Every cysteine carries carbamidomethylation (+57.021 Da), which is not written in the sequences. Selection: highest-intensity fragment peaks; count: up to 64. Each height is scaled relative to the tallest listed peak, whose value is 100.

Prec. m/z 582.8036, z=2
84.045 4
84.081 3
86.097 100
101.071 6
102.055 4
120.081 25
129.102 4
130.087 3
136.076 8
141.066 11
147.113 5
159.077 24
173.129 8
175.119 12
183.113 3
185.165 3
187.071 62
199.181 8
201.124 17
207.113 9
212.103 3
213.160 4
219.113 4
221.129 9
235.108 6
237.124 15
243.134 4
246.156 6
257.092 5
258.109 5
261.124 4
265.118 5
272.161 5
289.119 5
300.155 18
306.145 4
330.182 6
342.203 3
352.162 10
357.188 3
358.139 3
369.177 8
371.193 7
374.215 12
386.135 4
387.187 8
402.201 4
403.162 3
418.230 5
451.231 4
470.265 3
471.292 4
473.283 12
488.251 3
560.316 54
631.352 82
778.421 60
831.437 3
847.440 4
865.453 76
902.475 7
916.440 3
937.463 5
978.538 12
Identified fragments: [(175.119, "y(1)"), (246.156, "y(2)"), (374.215, "y(3)"), (473.283, "y(4)"), (560.316, "y(5)"), (631.352, "y(6)"), (778.421, "y(7)"), (865.453, "y(8)"), (978.538, "y(9)"), (187.071, "b(2)"), (300.155, "b(3)"), (387.187, "b(4)"), (357.188, "y(3)-NH3"), (847.440, "y(8)-H2O"), (369.177, "b(4)-H2O"), (159.077, "a(2)"), (272.161, "a(3)"), (173.129, "internal LS-CO"), (183.113, "internal LS-H2O"), (201.124, "internal LS"), (207.113, "internal SF-CO"), (219.113, "internal FA"), (235.108, "internal SF"), (243.134, "internal EL"), (306.145, "internal SFA"), (84.045, "imm. E-H2O"), (86.097, "imm. L/I"), (101.071, "imm. Q"), (102.055, "imm. E"), (120.081, "imm. F")]
Call: GELSFASVQAR
Estimated probability: 99%
Molecular formula: C50H81N15O17; Monoisotopic mass: 1163.5935 Da; Error: -0.7 ppm; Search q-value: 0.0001; From protein: Slr1342 protein (slr1342, P74079); Position in protein: 336-346; Species: Synechocystis sp.

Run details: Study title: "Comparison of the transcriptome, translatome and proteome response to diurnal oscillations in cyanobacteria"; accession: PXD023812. The material is from Synechocystis sp. PCC 6803 substr. GT-I. The study asks why oscillating transcription under day-night cycles does not translate into oscillating protein levels in cyanobacteria. Synechocystis sp. PCC 6803 was grown in a turbidostat photobioreactor under an artificial sinusoidal day-night light regime and sampled at five diurnal time points in duplicate. The runs are the shotgun proteomics layer of a transcriptome, translatome and proteome comparison. Recorded for this sample: strain: PCC 6803 substrain GT-I; material: cells; medium: BG-11; setting: turbidostat photobioreactor, artificial day-night light regime, 7% CO2. Enzymatic digestion was performed using trypsin. Setup: Q Exactive HF, HCD.